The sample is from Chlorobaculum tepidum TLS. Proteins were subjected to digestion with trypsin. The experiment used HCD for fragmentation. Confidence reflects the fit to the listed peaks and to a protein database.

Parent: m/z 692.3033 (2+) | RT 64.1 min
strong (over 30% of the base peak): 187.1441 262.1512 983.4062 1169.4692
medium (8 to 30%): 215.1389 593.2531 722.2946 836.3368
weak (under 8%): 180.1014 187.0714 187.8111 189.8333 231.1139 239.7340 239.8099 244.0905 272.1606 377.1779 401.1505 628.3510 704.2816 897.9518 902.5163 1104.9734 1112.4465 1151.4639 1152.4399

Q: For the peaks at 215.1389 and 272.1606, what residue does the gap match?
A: Subtraction gives 57.0217, which matches the residue mass of glycine (G) (57.0215).

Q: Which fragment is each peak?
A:
  262.1512 y(2) +SR
  377.1779 y(3) +D
  593.2531 y(5) +TD
  722.2946 y(6) +E
  836.3368 y(7) +N
  983.4062 y(8) +F
  1112.4465 y(9) +E
  1169.4692 y(10) +G
  215.1389 b(2) +TI
  272.1606 b(3) +G
  704.2816 y(6)-18
  1151.4639 y(10)-18
  1152.4399 y(10)-17
  187.1441 a(2)
  187.0714 internal GE
  244.0905 internal NE

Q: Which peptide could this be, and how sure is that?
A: TIGEFNETDDSR
Reliability: 99%

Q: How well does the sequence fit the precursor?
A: With a calculated m/z of 692.3048, the error comes to -2.1 ppm.

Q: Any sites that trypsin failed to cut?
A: None.